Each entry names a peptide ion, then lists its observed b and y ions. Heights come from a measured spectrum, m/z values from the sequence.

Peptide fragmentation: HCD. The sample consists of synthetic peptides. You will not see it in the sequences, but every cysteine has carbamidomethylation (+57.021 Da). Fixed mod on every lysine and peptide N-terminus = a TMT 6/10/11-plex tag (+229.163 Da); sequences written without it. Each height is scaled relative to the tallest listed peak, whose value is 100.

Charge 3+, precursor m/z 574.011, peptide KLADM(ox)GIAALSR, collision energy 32
175.1190	20	y1+
262.1510	2	y2+
294.2177	9	b1++
350.7597	13	b2++
375.2350	1	y3+
386.2783	18	b3++
443.7917	100	b4++
446.2722	5	y4+
517.3093	21	y5+
545.8202	13	b6++
587.4281	2	b1+
602.3622	12	b7++
630.3933	3	y6+
637.8808	16	b8++
673.3994	18	b9++
687.4148	13	y7+
729.9413	4	b10++
773.4574	5	b11++
834.4502	11	y8+
949.4772	3	y9+
1020.5143	2	y10+
1133.5983	1	y11+

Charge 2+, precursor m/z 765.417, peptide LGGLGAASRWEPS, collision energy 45
106.0499	9	y1+
203.1026	100	y2+
343.2543	50	b1+
400.2757	27	b2+
457.2972	47	b3+
506.8087	10	b9++
570.3813	21	b4+
627.4027	59	b5+
664.3696	2	b11++
674.3256	4	y5+
698.4398	47	b6+
761.3577	3	y6+
769.4769	21	b7+
832.3948	2	y7+
856.5090	11	b8+
903.4319	2	y8+
960.4534	4	y9+
1073.5375	1	y10+
1130.5588	2	y11+
1187.5803	7	y12+

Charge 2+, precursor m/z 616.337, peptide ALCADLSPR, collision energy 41
175.1190	28	y1+
272.1717	24	y2+
301.2073	40	b1+
359.2037	8	y3+
414.2914	26	b2+
472.2878	92	y4+
574.3220	23	b3+
587.3148	4	y5+
645.3591	12	b4+
658.3519	5	y6+
760.3861	100	b5+
818.3825	9	y7+
873.4702	11	b6+
931.4666	9	y8+
960.5022	6	b7+

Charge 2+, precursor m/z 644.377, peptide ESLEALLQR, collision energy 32
175.1190	75	y1+
303.1775	8	y2+
359.2128	40	b1+
416.2616	6	y3+
446.2448	16	b2+
529.3456	6	y4+
559.3289	16	b3+
600.3828	51	y5+
688.3715	64	b4+
729.4254	17	y6+
759.4086	83	b5+
842.5094	14	y7+
872.4927	100	b6+
929.5414	52	y8+
985.5767	53	b7+
1113.6353	29	b8+

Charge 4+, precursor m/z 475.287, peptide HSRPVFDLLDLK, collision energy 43
305.6848	3	b3++
367.2291	3	b1+
376.2757	41	y1+
403.7454	4	b5++
477.2796	4	b6++
489.3598	18	y2+
534.7930	100	b7++
591.3351	6	b8++
604.3867	16	y3+
610.3622	1	b3+
705.3906	3	b10++
1068.5787	3	b7+

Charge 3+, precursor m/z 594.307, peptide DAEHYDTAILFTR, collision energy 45
175.1190	21	y1+
276.1666	4	y2+
341.6715	20	b4++
345.1971	28	b1+
416.2343	35	b2+
423.2350	5	y3+
480.7166	12	b6++
531.2405	2	b7++
536.3191	9	y4+
545.2769	100	b3+
649.4032	7	y5+
682.3358	14	b4+
683.3435	4	y11++
720.4403	5	y6+
821.4880	9	y7+
936.5149	5	y8+
1099.5782	3	y9+

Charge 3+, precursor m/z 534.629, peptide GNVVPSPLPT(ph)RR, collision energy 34
166.1137	6	y2++
175.1190	13	y1+
287.1917	2	b1+
305.1471	2	y4++
331.2201	2	y2+
401.2346	24	b2+
410.2155	3	y6++
500.3030	100	b3+
599.3714	54	b4+
609.2869	7	y4+
783.4562	12	b6+
819.4236	4	y6+
993.5930	2	b8+
1003.5085	7	y8+